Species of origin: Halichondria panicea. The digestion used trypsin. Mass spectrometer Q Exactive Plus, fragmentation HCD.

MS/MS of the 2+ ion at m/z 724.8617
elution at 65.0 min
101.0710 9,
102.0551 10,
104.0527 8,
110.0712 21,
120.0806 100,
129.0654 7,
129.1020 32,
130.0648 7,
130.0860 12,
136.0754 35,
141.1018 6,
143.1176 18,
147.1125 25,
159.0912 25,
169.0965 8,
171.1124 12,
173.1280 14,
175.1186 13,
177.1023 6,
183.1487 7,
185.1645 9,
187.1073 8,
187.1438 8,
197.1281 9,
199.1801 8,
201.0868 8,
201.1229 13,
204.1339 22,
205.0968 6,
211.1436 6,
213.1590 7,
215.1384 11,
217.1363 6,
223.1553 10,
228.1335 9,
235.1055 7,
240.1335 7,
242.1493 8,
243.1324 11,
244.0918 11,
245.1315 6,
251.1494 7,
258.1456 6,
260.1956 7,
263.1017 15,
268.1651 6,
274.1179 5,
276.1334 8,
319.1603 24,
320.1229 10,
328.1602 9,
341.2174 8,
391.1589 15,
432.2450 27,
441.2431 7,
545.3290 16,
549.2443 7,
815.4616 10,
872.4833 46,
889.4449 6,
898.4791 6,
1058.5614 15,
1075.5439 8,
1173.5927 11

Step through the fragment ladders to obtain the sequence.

Precursor neutral mass is 1447.709 Da (m/z 724.8617, charge state 2+).

y-ion ladder, read starting at the C-terminus, from H2O plus a proton (19.018):
y1 147.1125: +128.0947 = K
y2 204.1339: +57.0214 = G
y3 319.1603: +115.0264 = D
y4 432.2450: +113.0847 = L/I
y5 545.3290: +113.0840 = L/I
y? 815.4616: +270.1326 = perhaps N + R (order unknown)
y? 872.4833: +57.0217 = G
y? 1058.5614: +186.0781 = W
y? 1173.5927: +115.0313 = D
The gap from the last y ion to the whole peptide (MH+) is 275.12, which corresponds to perhaps F + Q, or K + M(+15.99) (order unknown)

The b ladder begins at 1.007 (a proton) and is read from the N-terminus:
b? 129.0654: +128.0581 = perhaps Q, or A + G (order unknown)
b? 276.1334: +147.0680 = F
b? 391.1589: +115.0255 = D

Reading, N- to C-terminus: (128.0581 Da)FDWG(270.1326 Da)LLDGK (unresolved stretches are given as masses). Each L may be isoleucine.

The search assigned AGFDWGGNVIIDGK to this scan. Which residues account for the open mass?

The gap of 128.0581 is AG, calculated 128.059.
The gap of 270.1326 is GNV, calculated 270.133.
Calculated mass 1447.710 Da; observed 1447.709 Da.

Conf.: high, 99%
Peak labels:
120.0806  imm. F
872.4833  y9
129.1020  y1-H2O
432.2450  y4
159.0912  imm. W
147.1125  y1
319.1603  y3
204.1339  y2
545.3290  y5
391.1589  b4
263.1017  internal FD
1058.5614  y10
130.0860  y1-NH3
1173.5927  y11
815.4616  y8
320.1229  internal GFD
101.0710  a2
185.1645  internal VI-CO
328.1602  internal GGNV
276.1334  b3
187.1073  y2-NH3
235.1055  internal FD-CO
213.1590  internal VI
129.0654  b2
205.0968  internal GF
177.1023  internal GF-CO